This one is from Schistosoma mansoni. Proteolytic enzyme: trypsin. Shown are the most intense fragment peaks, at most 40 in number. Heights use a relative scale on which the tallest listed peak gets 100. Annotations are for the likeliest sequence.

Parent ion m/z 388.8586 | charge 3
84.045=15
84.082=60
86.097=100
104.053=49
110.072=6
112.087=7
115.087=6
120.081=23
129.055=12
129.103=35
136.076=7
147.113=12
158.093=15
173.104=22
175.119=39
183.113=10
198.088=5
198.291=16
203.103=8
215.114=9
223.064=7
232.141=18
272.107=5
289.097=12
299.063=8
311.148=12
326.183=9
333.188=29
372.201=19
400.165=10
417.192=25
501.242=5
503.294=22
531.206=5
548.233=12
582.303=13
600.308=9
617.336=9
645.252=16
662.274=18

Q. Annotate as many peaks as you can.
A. 84.045 [immonium Q-NH3] | 84.082 [immonium K-NH3] | 86.097 [immonium L/I] | 104.053 [immonium M] | 112.087 [immonium R-NH3] | 158.093 [y1-NH3] | 175.119 [y1] | 215.114 [y2-NH3] | 232.141 [y2] | 272.107 [b2-NH3] | 289.097 [internal C[Carbamidomethyl]Q] | 333.188 [y3] | 372.201 [y4-H2O] | 400.165 [b3-NH3] | 417.192 [b3] | 503.294 [y5] | 531.206 [b4-NH3] | 548.233 [b4] | 600.308 [y6-NH3] | 617.336 [y6] | 645.252 [b5-NH3] | 662.274 [b5]

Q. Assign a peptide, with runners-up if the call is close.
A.
* KC[Carbamidomethyl]QMNLGTGR [0.99]

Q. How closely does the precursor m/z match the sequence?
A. The theoretical value, m/z 388.8586, yields a relative error of 0.0 ppm.

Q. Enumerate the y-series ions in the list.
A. y1, y2, y3, y5 and y6.